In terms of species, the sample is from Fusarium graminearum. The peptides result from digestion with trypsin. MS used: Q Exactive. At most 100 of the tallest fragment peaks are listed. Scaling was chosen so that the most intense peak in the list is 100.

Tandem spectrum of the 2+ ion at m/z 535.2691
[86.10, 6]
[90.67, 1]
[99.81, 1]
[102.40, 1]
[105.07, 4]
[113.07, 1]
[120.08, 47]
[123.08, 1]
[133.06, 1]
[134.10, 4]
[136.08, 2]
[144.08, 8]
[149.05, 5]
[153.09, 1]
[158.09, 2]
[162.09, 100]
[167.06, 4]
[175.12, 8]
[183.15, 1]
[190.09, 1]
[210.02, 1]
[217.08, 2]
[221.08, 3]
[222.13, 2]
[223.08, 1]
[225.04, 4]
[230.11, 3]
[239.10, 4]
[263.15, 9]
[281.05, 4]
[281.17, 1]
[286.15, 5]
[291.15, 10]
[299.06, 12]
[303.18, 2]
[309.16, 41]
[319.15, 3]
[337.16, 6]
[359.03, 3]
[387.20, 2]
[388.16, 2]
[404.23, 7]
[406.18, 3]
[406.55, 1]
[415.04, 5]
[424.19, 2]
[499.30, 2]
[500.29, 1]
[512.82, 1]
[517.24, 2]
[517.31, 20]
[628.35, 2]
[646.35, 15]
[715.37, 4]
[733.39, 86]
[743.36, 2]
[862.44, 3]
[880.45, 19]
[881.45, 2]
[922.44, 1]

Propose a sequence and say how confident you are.
[Acetyl]-FFSELTQR
How sure: 0.85
Not ruled out: something unlisted - 0.15

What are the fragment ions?
Imm-L/I 86.10 | Imm-F 120.08 | y1-NH3 158.09 | a1 162.09 | y1 175.12 | b1 190.09 | SE internal 217.08 | TQ internal 230.11 | y2-NH3 286.15 | y2 303.18 | a2 309.16 | b2-H2O 319.15 | b2 337.16 | y3-NH3 387.20 | y3 404.23 | b3-H2O 406.18 | b3 424.19 | y4-H2O 499.30 | y4-NH3 500.29 | y4 517.31 | y5-H2O 628.35 | y5 646.35 | y6-H2O 715.37 | y6 733.39 | y7-H2O 862.44 | y7 880.45

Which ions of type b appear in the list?
b1, b2 and b3.